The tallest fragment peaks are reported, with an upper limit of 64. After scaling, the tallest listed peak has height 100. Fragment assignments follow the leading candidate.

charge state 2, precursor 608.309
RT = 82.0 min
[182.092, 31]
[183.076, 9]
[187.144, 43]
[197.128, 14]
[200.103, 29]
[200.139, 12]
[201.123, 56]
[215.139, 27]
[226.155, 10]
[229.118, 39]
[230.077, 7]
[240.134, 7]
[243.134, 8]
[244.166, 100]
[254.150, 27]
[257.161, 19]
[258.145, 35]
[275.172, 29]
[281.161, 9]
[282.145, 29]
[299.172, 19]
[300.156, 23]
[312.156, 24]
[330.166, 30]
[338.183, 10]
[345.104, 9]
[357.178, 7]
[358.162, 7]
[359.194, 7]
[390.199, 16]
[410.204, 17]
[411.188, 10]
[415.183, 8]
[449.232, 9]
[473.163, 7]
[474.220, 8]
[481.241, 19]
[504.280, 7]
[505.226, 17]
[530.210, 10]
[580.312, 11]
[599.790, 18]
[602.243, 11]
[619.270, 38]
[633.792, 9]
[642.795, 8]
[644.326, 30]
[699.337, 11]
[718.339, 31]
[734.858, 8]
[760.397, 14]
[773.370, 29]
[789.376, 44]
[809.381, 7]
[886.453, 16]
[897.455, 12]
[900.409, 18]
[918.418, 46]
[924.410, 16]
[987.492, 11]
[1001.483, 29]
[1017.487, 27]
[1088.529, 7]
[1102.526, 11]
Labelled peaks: 187.144 is a(2) | 197.128 is b(2)-H2O | 215.139 is b(2) | 226.155 is y(2)-H2O | 244.166 is y(2) | 282.145 is internal IEG-H2O | 300.156 is internal IEG | 312.156 is b(3)-H2O | 330.166 is b(3) | 358.162 is internal DIE | 359.194 is y(3) | 415.183 is internal DIEG | 474.220 is y(4) | 644.326 is y(6) | 773.370 is y(7) | 886.453 is y(8) | 1001.483 is y(9) | 1102.526 is y(10)
Peptide call: LTDIEGIDDPK
Estimated confidence: high
PTMs: none; Calculated mass: 1214.6030 Da; Cleavages seen: 8 of 10; Species: Chlorobaculum tepidum; Observed mass: 1214.603 Da; Residues the ladder does not order: G6-I7, P10-K11
Further peaks fit a co-eluting peptide: DLQALEEEHQQSIER, 3+, precursor 608.96. Ions: 229.118 is b(2) | 357.178 is b(3) | 504.280 is y(4) | 760.397 is y(6) | 897.455 is y(7)

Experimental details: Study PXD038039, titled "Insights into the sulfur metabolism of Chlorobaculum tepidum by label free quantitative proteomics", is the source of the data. The sample originates from Chlorobaculum tepidum TLS. Experimental condition: material: whole cell lysate; time: 40 hours post incubation. Proteins were subjected to digestion with trypsin. Frag. method: HCD.